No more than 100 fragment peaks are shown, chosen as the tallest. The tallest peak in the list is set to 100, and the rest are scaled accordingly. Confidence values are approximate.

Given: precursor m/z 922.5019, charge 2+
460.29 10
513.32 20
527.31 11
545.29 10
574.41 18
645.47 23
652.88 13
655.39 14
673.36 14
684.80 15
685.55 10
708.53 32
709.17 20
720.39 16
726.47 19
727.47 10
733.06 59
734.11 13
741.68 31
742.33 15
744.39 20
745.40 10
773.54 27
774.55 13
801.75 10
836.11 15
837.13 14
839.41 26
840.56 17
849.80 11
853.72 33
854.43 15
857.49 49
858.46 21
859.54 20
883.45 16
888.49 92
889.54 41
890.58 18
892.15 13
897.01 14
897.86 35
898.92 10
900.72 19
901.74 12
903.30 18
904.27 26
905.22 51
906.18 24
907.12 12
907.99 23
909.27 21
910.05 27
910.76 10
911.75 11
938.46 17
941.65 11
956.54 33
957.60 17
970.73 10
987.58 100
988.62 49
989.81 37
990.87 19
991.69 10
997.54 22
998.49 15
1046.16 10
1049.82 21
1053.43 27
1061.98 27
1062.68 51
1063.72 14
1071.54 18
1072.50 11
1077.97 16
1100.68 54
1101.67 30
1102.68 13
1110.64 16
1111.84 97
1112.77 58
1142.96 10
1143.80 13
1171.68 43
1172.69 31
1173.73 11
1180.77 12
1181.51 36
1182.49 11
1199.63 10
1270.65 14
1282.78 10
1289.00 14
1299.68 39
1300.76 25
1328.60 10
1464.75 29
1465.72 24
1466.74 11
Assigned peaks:
ion	m/z
y9	987.58
y8	888.49
y10	1100.68
b9	857.49
y9 13C	988.62
y11	1171.68
y8 13C	889.54
y12	1299.68
b10	956.54
y11 13C	1172.69
y10 13C	1101.67
y7	773.54
b9-H2O	839.41
y12 13C	1300.76
y6	645.47
b9 13C	858.46
b8	744.39
b11	1071.54
y5	574.41
b10 13C	957.60
b9-H2O 13C	840.56
b13	1270.65
b7	673.36
b7-H2O	655.39
y7 13C	774.55
b11 13C	1072.50
b6-H2O	527.31
y4	460.29
b6	545.29
b8 13C	745.40
b12	1199.63
Top hit: TGSADIQAIVDQANTIVK 90%
Modifications: none
Precursor error: +11.1 ppm
Explained intensity: 38%
Bonds covered: 9 of 17
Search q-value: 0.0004
Stretches of unproven order: T1-I6, T15-K18

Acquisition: The study's record names Streptococcus agalactiae FSL S3-026 and Streptococcus dysgalactiae subsp. equisimilis SK1249. Digestion protease: trypsin. Fragments were measured at unit resolution, so match them within 0.5 m/z.